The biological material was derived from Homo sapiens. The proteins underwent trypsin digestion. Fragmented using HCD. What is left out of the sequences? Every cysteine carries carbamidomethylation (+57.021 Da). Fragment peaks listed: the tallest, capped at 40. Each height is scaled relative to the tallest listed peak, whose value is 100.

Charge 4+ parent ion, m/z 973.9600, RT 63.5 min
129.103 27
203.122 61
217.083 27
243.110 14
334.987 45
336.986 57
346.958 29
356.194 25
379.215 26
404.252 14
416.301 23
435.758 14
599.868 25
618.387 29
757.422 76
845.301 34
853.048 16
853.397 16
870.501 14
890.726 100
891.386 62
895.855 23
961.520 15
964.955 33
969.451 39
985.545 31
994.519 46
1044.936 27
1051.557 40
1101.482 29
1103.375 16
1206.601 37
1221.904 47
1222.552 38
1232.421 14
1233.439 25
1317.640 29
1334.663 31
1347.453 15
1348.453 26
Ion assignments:
404.252,y3 +KEK
618.387,y5 +TI
961.520,y8 +DLD
1206.601,y10 +NM
1334.663,y11 +Q
994.519,y17++
129.103,y1-H2O
1317.640,y11-NH3
203.122,a2
969.451,precursor-H2O++++
356.194,int. IQN
Best match: MVDEDQEEEEDKDSILGQIQNLQNMDLDTIKEK
P(correct): 60%
Also possible: none in contention